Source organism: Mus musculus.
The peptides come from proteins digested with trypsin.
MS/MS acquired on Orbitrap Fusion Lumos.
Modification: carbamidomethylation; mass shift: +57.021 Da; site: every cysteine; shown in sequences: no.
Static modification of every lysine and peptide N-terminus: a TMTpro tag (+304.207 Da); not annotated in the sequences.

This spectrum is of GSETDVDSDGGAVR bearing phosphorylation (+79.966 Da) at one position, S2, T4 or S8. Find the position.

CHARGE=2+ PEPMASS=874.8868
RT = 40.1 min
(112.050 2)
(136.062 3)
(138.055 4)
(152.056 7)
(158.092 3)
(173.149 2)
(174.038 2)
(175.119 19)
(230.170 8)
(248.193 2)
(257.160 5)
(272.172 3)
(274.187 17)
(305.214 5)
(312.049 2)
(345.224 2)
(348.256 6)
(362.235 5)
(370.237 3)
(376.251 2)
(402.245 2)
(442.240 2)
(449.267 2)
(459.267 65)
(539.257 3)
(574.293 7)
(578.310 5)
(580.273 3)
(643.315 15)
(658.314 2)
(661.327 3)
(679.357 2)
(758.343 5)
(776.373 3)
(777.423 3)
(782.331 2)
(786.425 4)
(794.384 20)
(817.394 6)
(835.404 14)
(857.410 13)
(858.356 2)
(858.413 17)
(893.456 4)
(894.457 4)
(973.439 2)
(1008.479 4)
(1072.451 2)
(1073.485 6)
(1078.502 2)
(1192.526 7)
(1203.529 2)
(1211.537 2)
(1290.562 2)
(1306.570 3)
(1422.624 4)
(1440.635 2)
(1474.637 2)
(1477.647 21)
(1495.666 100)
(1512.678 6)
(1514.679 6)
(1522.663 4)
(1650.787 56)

Site = S8; peptide = GSETDVDS[Phospho]DGGAVR. Checked against b5 at 794.384, b6 at 893.456 and b7 at 1008.479: S8 fits, no fit for T4. What is seen for b3 at 578.310, b5 at 794.384 and b7 at 1008.479 fits S8 and does not fit S2.

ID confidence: very strong, 99%
Fragment assignments:
158.092 y1-NH3
175.119 y1
257.160 y2-NH3
274.187 y2
305.214 intact tag
345.224 y3
362.235 b1
402.245 y4
442.240 y5-NH3
449.267 b2
459.267 y5
574.293 y6
578.310 b3
643.315 y7-H3PO4
679.357 b4
758.343 y8-H3PO4
776.373 b5-H2O
794.384 b5
857.410 y9-H3PO4
893.456 b6
894.457 b6 13C
1008.479 b7
1073.485 y11-H3PO4
1192.526 b9-H3PO4
1306.570 b11-H3PO4